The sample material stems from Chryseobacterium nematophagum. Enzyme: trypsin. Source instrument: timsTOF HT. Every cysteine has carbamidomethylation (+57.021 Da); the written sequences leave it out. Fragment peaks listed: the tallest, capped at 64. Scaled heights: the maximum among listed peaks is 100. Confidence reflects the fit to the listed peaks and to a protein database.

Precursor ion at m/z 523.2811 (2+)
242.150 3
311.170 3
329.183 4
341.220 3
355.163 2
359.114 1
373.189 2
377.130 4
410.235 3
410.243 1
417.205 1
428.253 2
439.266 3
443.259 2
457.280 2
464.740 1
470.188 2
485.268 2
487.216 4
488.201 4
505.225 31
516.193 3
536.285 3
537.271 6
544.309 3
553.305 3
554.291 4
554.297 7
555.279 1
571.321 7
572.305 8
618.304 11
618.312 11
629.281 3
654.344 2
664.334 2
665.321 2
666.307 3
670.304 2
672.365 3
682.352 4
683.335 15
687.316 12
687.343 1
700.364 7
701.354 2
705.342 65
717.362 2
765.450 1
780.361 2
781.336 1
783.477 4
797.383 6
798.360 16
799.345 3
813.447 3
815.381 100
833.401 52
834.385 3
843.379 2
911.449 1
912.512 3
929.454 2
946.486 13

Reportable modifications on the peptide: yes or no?
None to report.

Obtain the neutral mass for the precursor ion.
Take the m/z, subtract 1.00728, multiply what remains by 2, and you get 1044.548 Da.

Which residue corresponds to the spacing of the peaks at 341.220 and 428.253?
The spacing of 87.033 matches serine (S), whose residue mass is 87.032.

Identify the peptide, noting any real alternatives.
1. VIQSIKNED (confidence 0.99)

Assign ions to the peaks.
internal IQ at 242.150, internal IQS-H2O at 311.170, internal IQS at 329.183, b(3) at 341.220, y(3)-H2O at 359.114, y(3) at 377.130, b(4)-H2O at 410.243, y(7)^2 at 417.205, b(4) at 428.253, internal SIKN at 443.259, internal QSIK at 457.280, y(8)-H2O^2 at 464.740, y(4)-H2O at 487.216, y(4)-NH3 at 488.201, y(4) at 505.225, y(5) at 618.312, y(6)-H2O at 687.343, y(6) at 705.342, b(7) at 783.477, y(7)-H2O at 815.381, y(7) at 833.401, b(8) at 912.512, y(8)-NH3 at 929.454, y(8) at 946.486

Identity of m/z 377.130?
The m/z 377.130 peak is y(3), meaning the last 3 residues (NED), charge 1+.

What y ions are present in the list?
y3, y4, y5, y6, y7 and y8.